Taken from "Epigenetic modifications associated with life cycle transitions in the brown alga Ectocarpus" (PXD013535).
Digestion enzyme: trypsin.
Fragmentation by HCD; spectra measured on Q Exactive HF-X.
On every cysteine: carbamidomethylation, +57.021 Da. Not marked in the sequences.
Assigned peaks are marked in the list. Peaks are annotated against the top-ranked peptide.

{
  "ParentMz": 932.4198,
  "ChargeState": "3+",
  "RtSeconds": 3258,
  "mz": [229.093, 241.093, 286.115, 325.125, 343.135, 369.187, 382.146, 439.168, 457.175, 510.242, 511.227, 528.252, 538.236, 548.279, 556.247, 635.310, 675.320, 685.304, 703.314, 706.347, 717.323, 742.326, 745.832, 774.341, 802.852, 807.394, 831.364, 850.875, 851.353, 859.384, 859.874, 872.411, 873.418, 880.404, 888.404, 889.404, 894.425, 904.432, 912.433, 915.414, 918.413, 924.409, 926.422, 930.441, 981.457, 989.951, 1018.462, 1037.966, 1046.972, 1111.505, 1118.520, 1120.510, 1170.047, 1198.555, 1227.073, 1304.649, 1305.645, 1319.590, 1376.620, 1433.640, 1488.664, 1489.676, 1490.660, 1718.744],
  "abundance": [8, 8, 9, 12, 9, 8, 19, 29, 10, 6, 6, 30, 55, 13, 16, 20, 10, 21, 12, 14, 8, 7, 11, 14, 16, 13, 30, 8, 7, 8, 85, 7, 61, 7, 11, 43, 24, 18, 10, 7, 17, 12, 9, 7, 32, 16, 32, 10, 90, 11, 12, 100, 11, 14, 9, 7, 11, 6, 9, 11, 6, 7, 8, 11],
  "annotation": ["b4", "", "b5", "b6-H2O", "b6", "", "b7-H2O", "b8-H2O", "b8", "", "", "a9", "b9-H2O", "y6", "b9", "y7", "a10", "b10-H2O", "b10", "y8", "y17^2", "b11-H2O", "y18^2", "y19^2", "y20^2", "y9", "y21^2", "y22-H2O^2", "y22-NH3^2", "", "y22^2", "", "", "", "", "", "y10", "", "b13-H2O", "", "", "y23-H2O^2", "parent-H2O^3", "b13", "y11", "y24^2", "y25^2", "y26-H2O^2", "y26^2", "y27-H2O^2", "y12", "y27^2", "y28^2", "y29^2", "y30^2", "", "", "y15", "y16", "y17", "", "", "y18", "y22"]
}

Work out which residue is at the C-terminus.
Arginine, R.

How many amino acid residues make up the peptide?
Residues: 36.

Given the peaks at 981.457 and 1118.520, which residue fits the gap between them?
Between the peaks lies a gap of 137.063, matching histidine (H), for which the residue mass is 137.059.

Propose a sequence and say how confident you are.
{"GGGGGGGGVFGGLFGGGGGGGGGSHSSTASGGTTGR": 0.99}

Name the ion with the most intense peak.
The peak at m/z 1120.510 comes from y27^2, that is, the last 27 residues (FGGLFGGGGGGGGGSHSSTASGGTTGR), charge 2+.

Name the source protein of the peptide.
Store-operated calcium entry-associated regulatory factor (Esi_0025_0068, D7FTF2), residues 297 to 332.

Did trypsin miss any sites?
No.